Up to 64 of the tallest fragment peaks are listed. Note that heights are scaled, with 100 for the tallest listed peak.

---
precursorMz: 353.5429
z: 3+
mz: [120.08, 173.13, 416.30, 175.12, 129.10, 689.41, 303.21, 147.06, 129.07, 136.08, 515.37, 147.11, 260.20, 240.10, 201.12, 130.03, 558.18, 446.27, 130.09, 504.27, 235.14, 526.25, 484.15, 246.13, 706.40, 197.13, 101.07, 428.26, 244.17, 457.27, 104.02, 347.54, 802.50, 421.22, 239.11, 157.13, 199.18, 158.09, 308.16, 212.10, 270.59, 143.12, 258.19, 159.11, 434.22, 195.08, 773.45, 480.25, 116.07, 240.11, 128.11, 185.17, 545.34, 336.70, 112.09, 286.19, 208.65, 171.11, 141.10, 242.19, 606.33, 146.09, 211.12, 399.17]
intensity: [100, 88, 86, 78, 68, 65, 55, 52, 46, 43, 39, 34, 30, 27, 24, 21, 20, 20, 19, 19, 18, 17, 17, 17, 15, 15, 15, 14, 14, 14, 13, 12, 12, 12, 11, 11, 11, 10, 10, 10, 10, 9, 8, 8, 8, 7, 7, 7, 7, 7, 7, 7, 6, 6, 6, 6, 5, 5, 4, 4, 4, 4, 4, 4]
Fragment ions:
175.12	y1 +R
303.21	y2 +K
416.30	y3 +L
208.65	y3++
515.37	y4 +V
258.19	y4++
689.41	y5 +C(+71.04)
802.50	y6 +L
158.09	y1-NH3
286.19	y2-NH3
336.70	y5-NH3++
457.27	y7-NH3++
239.11	b2-H2O
240.10	b2-NH3
526.25	b4-H2O
101.07	a1
347.54	prec-H2O+++
112.09	immonium R-NH3
Top hit: QQLC(+71.04)VLKR
P(correct): 90%
Close rivals: none found
PTMs: propionamide on C4
Chemical formula: C45H83N15O12S
Error: +0.2 ppm
Explained intensity: 35%
Bonds covered: 6 of 7
Protein match: Proline-rich protein 11 (Prr11, Q8BHE0)
Protein positions: 117-124
Taxon: Mus musculus
Precursor neutral mass: 1057.607 Da

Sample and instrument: The sample was prepared from Mus musculus. The proteins had been digested by trypsin. Instrument: Q Exactive HF. Fragment peaks have been charge-reduced to 1+ wherever their charge could be determined.